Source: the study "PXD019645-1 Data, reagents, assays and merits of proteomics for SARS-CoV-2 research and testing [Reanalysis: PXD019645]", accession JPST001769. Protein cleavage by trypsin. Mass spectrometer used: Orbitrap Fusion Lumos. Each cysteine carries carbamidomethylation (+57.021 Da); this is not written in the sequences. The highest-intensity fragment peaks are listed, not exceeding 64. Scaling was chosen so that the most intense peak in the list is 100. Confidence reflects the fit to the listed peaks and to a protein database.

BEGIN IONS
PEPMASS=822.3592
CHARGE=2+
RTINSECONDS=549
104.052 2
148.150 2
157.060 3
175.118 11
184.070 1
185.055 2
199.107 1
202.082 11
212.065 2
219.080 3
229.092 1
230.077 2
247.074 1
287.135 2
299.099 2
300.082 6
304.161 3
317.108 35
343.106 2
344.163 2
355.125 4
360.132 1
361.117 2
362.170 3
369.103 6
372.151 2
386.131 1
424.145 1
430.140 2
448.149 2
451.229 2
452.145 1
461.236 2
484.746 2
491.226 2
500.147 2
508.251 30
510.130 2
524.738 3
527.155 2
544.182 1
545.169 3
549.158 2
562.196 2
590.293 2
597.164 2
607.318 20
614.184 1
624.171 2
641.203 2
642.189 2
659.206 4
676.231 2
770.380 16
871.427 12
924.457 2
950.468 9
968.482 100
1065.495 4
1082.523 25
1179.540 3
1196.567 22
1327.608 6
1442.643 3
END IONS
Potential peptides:
  SNDMNNPTYVGFER | high
Modifications: none
Elemental formula: C69H102N20O25S
Calculated mass: 1642.7046 Da
Mass error: -0.4 ppm
Intensity explained: 88%
Cleavages seen: 12 of 13
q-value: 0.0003
Observed mass: 1642.704 Da
Stretches of unproven order: S1-N2
Fragment annotation: imm. M = 104.05, y1 = 175.12, b2-H2O = 184.07, b2-NH3 = 185.06, internal-PT = 199.11, b2 = 202.08, internal-DM-CO = 219.08, internal-NN = 229.09, internal-ND = 230.08, internal-DM = 247.07, y2-NH3 = 287.14, b3-H2O = 299.10, b3-NH3 = 300.08, y2 = 304.16, b3 = 317.11, internal-MNN = 360.13, internal-NDM = 361.12, internal-PTY = 362.17, b4-H2O = 430.14, b4 = 448.15, y3 = 451.23, internal-PTYV = 461.24, y8 2+ = 484.75, y4-NH3 = 491.23, y4 = 508.25, b5-H2O = 544.18, b5-NH3 = 545.17, b5 = 562.20, y5-NH3 = 590.29, y5 = 607.32, b6-NH3 = 659.21, b6 = 676.23, y6 = 770.38, y7 = 871.43, y8-H2O = 950.47, y8 = 968.48, y9-NH3 = 1065.50, y9 = 1082.52, y10-NH3 = 1179.54, y10 = 1196.57, y11 = 1327.61, y12 = 1442.64